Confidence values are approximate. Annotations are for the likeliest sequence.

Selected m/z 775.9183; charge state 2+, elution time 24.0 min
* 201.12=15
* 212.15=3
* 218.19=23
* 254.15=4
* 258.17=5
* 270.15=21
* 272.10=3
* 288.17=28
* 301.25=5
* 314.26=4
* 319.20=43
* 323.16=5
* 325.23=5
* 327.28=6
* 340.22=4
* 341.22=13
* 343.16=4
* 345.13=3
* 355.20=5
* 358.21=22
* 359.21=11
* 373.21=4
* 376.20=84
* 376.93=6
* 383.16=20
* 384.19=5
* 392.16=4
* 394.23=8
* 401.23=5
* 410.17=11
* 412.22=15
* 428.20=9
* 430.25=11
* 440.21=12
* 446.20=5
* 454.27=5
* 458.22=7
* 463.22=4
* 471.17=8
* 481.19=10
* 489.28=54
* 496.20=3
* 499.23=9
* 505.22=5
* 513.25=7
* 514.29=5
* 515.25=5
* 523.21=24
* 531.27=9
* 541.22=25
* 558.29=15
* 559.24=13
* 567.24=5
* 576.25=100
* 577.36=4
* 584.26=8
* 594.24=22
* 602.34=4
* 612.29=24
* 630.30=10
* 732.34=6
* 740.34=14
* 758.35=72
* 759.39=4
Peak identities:
- 515.25: y4
- 343.16: b3 +KIT
- 272.10: y2-H2O
- 401.23: y3-NH3
- 325.23: b3-H2O
- 454.27: b4-H2O
- 541.22: b5-H2O
Candidate sequences:
#1 KITESGIGHIPQDR, very likely, 90%
Elemental formula: C66H111N21O22
Monoisotopic mass: 1549.8213 Da
Precursor error: +0.5 ppm
Bond coverage: 2 of 13
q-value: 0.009
Source protein: Guanosine import ATP-binding protein NupO (nupO, O05253)
Position in protein: 328-341
Organism: Bacillus subtilis
Measured neutral mass: 1549.822 Da
Stretches of unproven order: K1-T3, E4-I10, P11-R14

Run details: This sample is of Bacillus subtilis subsp. subtilis NCIB 3610 = ATCC 6051 = DSM 10 origin. Sample details: strain: NCIB 3610; material: pellicle biofilm cells; time: 28 h. Protein cleavage by trypsin. Fragmentation technique: HCD. Fragments were measured at unit resolution, so match them within 0.5 m/z.